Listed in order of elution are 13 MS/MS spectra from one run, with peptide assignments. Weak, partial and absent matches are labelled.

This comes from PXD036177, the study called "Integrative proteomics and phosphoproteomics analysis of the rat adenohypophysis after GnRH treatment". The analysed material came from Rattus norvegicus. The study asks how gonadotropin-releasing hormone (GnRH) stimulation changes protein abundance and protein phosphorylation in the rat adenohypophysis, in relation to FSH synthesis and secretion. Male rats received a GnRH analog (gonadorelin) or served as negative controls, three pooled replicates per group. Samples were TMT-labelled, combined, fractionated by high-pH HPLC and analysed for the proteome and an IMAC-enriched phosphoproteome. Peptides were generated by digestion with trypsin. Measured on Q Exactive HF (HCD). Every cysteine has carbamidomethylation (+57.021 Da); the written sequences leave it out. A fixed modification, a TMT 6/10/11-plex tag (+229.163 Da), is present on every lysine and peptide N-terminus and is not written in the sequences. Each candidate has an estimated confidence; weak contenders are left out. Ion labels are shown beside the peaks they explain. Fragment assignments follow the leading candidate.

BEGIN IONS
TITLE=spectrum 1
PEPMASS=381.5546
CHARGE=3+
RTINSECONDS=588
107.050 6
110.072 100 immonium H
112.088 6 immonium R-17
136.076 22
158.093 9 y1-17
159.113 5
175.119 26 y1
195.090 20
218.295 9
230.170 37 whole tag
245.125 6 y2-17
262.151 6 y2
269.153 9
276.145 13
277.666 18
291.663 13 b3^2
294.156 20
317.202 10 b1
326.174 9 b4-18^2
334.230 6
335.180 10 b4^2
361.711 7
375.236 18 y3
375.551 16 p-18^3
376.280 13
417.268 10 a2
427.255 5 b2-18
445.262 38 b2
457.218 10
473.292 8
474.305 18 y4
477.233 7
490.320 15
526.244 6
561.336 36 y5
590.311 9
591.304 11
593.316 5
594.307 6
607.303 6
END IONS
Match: SQHSVLSR
Match confidence: confident
Elemental formula: C45[13C]4H84N15[15N]O15
Bond coverage: 7 of 7

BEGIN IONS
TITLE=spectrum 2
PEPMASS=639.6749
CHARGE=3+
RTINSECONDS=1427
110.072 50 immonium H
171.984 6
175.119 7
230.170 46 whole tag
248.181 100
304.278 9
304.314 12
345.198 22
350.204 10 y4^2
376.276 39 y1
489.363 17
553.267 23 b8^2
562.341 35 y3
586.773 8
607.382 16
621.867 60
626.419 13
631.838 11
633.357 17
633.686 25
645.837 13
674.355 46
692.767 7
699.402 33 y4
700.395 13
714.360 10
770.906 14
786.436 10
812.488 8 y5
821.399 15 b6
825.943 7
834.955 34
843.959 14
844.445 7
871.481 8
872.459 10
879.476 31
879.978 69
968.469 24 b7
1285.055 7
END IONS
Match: GEQGYGFHLHGEK
Match confidence: confident
Elemental formula: C81[13C]8H131N21[15N]2O24
Bond coverage: 6 of 12

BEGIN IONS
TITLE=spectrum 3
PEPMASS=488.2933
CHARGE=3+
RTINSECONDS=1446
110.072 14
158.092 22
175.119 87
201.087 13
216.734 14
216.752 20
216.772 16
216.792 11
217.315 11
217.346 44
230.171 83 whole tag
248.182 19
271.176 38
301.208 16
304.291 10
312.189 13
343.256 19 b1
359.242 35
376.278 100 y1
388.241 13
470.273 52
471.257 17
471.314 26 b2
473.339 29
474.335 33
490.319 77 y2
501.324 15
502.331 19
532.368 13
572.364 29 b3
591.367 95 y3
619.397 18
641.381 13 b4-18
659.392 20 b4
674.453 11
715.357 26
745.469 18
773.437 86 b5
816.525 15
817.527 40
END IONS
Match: IQTSNVTNK
Match confidence: confident
Elemental formula: C57[13C]8H113N15[15N]2O20
Bond coverage: 8 of 8

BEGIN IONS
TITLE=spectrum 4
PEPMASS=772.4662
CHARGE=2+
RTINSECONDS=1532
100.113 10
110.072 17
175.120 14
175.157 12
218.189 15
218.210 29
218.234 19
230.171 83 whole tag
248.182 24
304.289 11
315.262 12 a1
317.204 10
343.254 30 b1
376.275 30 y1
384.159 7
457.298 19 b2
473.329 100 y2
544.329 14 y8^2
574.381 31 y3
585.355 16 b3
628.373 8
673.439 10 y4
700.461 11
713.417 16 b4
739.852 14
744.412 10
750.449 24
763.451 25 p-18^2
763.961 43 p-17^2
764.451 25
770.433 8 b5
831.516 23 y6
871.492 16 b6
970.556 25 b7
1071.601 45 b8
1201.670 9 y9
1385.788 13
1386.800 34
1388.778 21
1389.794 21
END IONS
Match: LNQQGTVTPK
Match confidence: confident
Elemental formula: C62[13C]8H120N16[15N]2O20
Bond coverage: 9 of 9

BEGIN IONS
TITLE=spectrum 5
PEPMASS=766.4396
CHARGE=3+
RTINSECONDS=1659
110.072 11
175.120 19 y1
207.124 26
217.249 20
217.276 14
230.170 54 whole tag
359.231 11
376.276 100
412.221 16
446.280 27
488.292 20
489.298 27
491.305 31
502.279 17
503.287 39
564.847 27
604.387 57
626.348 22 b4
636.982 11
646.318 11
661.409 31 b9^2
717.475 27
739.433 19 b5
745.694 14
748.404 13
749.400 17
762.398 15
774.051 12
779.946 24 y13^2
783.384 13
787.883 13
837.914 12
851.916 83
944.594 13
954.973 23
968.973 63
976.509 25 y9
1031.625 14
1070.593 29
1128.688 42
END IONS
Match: GPQNIPAGKPSLQTSSTR
Match confidence: tentative

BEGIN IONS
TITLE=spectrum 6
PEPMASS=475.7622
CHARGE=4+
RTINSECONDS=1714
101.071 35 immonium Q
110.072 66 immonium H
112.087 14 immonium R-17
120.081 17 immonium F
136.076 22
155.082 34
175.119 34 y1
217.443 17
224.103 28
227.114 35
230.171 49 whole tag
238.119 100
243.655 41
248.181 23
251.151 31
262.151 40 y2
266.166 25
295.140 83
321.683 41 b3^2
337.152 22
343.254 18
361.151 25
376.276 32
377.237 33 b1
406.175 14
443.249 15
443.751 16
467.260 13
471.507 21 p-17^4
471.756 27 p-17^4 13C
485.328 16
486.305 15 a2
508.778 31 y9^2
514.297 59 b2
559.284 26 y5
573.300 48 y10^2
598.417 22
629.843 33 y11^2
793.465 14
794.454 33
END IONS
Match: FHQLESTLRPAESR
Match confidence: confident
Elemental formula: C80[13C]4H135N24[15N]O25
Bond coverage: 8 of 13

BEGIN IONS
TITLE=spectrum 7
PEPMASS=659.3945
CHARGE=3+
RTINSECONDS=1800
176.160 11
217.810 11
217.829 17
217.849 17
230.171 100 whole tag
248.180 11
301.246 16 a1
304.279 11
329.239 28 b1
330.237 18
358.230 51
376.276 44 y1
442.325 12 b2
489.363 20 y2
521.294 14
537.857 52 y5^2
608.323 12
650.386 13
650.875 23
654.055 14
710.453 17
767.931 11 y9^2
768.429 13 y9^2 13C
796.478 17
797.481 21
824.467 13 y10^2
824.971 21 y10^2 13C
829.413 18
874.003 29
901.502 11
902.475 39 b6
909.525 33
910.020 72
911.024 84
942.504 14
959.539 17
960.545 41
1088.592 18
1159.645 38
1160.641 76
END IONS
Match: VLSEEDKNNIK
Match confidence: confident
Elemental formula: C78[13C]12H153N18[15N]3O27
Bond coverage: 5 of 10

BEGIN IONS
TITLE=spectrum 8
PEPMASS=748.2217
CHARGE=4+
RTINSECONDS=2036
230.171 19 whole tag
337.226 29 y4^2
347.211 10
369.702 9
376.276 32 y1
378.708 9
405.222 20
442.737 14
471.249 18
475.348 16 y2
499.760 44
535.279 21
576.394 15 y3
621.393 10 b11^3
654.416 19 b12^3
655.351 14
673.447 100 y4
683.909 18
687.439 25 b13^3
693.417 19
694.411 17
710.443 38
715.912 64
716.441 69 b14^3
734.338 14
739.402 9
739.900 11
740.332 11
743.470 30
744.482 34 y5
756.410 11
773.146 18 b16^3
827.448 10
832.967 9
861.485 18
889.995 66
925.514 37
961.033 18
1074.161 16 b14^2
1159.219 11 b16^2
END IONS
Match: TQKPPQKPAPTVVSVAPTVK
Match confidence: fairly confident
Elemental formula: C126[13C]16H241N29[15N]4O35
Bond coverage: 9 of 19

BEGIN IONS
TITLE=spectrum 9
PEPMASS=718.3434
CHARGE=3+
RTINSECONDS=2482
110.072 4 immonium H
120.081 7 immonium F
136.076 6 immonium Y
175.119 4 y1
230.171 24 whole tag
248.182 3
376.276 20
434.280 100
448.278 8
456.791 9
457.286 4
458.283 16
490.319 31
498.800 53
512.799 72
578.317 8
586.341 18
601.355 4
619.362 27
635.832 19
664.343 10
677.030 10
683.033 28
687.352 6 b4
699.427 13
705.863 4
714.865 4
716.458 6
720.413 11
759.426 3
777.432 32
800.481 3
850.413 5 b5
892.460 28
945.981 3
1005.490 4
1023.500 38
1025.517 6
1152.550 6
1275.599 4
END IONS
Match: QAEEYLSFAFEHCHR
Match confidence: tentative

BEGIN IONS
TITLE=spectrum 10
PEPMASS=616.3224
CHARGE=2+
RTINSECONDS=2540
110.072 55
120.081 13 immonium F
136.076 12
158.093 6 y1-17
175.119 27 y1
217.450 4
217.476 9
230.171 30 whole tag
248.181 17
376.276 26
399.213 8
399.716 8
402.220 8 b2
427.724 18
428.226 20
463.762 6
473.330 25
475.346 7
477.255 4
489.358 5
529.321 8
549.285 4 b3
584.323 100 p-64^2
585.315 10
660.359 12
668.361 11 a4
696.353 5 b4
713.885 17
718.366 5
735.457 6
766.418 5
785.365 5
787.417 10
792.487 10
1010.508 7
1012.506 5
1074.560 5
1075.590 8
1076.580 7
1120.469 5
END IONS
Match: GDFFM[Oxidation]TLR
Match confidence: fairly confident
Elemental formula: C53[13C]4H87N12[15N]O15S
Bond coverage: 4 of 7
Looks chimeric with: IDAMHGVVGPYVK (3+, m/z 615.36): y1 376.276, y2 475.346, b3 529.321, b4 660.359, y4 735.457, y5 792.487

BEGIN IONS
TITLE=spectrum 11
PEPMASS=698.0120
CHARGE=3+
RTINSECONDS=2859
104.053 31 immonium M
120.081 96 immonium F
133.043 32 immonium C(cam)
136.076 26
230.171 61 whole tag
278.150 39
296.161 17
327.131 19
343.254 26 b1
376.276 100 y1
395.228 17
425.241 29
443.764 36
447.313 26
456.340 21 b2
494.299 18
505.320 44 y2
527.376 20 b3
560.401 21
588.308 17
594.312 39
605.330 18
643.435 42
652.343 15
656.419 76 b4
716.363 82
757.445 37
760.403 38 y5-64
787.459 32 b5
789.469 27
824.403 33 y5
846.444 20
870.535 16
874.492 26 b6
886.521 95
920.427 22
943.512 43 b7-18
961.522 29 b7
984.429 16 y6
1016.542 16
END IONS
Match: LLAEMSSFCGDM[Oxidation]EK
Match confidence: confident
Elemental formula: C83[13C]8H148N18[15N]2O29S3
Bond coverage: 11 of 13

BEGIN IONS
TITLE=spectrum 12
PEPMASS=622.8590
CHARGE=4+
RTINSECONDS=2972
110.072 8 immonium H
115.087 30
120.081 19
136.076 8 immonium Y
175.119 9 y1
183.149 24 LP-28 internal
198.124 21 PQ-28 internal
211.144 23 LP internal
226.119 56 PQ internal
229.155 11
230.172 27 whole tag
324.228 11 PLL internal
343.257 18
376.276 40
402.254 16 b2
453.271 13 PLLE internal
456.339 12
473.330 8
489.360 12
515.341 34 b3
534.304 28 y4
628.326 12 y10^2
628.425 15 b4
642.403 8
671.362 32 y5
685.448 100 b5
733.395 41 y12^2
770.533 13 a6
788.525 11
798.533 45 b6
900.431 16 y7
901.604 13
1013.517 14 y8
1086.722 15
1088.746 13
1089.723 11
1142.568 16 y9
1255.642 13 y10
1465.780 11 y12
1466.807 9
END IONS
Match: TAILGLPQPLLEINDHPVYR
Match confidence: confident
Elemental formula: C112[13C]4H187N28[15N]O31
Bond coverage: 13 of 19

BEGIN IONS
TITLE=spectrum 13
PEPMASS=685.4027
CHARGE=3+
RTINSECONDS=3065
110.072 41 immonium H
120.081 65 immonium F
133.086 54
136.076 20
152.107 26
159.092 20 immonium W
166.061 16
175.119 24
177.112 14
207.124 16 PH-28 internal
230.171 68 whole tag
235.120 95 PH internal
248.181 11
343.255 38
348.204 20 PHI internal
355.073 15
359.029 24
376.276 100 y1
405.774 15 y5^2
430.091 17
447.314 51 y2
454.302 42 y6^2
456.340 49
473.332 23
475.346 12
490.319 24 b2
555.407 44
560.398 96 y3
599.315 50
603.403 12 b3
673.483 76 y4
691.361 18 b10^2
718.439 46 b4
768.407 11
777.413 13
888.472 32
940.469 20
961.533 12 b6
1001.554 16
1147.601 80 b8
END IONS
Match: FLLDWGADPHILAK
Match confidence: confident
Elemental formula: C93[13C]8H154N20[15N]2O23
Bond coverage: 10 of 13